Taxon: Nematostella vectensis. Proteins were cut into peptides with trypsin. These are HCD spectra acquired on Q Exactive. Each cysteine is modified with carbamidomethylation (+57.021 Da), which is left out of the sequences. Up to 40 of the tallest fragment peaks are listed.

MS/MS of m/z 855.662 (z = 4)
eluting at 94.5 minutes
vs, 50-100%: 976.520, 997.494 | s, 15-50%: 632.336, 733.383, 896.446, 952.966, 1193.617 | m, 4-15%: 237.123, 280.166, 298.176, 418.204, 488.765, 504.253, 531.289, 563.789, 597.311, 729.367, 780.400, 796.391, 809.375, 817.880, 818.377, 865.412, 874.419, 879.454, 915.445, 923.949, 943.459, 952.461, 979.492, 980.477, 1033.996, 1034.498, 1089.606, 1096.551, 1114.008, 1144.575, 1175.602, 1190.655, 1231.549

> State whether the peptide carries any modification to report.
Yes, namely oxidation on M11.

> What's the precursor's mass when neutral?
Using (m/z − 1.00728) × 4, the mass is 3418.619 Da.

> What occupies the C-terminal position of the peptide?
The residue is arginine (R).

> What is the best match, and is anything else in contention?
* TKHENSVFTVM[Oxidation]ENTLVGYCPVTYTTLNER | 99%

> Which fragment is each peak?
280.166,int. PVT-18
298.176,int. PVT
418.204,y3
531.289,y4
597.311,y10^2+
632.336,y5
733.383,y6
796.391,b7
817.880,b14^2+
818.377,b14^2+ M+1
865.412,b15-18^2+
874.419,b15^2+
896.446,y7
915.445,b16-17^2+
923.949,b16^2+
943.459,b8
952.461,b17^2+
952.966,b17^2+ M+1
979.492,y8-18
980.477,y8-17
997.494,y8
1033.996,b18^2+
1034.498,b18^2+ M+1
1096.551,y9
1114.008,b19^2+
1175.602,y10-18
1193.617,y10

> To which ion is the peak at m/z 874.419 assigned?
For m/z 874.419, the assignment is b15^2+: the first 15 residues (TKHENSVFTVMENTL), charge 2+.

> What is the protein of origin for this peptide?
Vitellogenin (NEMVEDRAFT_v1g205229, A7S177), residues 217 to 245.